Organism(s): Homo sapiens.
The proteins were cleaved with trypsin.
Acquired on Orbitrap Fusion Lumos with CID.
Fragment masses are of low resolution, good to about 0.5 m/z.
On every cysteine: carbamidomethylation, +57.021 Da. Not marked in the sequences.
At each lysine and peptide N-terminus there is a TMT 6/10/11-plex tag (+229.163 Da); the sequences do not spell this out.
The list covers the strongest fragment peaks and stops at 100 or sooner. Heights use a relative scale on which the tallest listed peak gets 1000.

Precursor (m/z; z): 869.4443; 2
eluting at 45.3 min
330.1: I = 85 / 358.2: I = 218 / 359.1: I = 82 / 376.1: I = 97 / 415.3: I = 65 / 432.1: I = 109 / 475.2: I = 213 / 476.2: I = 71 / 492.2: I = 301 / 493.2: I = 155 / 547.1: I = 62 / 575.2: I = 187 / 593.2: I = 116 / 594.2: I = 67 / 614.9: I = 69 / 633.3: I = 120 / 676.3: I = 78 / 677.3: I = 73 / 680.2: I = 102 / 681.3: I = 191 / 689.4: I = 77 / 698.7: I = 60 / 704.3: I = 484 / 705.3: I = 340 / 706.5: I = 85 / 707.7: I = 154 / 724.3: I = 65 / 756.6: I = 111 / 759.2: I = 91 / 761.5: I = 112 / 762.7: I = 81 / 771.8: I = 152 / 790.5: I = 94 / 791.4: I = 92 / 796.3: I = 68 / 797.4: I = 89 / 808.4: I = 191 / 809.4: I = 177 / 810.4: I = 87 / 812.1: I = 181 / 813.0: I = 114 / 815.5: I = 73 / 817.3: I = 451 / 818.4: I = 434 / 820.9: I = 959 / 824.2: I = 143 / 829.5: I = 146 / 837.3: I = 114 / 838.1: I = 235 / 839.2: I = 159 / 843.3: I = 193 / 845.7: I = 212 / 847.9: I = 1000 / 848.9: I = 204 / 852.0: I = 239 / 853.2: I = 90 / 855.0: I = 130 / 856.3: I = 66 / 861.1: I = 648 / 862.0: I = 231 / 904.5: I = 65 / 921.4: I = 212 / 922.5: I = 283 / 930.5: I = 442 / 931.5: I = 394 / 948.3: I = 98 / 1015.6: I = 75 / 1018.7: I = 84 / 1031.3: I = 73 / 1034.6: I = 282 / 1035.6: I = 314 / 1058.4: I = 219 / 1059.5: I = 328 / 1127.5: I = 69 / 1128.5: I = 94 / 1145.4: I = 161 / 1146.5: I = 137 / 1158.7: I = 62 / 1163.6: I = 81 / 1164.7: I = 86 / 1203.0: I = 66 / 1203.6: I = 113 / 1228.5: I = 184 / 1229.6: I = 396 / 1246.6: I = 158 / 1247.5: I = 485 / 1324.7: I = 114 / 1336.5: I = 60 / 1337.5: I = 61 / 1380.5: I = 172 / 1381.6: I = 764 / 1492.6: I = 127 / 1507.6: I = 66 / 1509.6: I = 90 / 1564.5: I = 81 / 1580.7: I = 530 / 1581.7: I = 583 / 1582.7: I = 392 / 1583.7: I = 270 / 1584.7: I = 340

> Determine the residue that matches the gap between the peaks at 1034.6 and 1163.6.
The gap is 129.0, which matches glutamate (E), residue mass 129.0.

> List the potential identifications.
QGCEIIQSTPYGR - 0.99

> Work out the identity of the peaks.
492.2 → y_4
593.2 → y_5
680.2 → y_6
808.4 → y_7
921.4 → y_8
1034.6 → y_9
1163.6 → y_10
1380.5 → y_12
358.2 → b_1
415.3 → b_2
575.2 → b_3
704.3 → b_4
817.3 → b_5
930.5 → b_6
1058.4 → b_7
1246.6 → b_9
475.2 → y_4-NH3
904.5 → y_8-NH3
1127.5 → b_8-H2O
1128.5 → b_8-NH3
1228.5 → b_9-H2O
1229.6 → b_9-NH3
676.3 → a_4
476.2 → y_4-NH3 M+1

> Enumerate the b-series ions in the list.
b1, b2, b3, b4, b5, b6, b7 and b9.

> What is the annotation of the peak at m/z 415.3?
The peak at m/z 415.3 is assigned to b_2, which represents the first 2 residues (QG), charge 1+.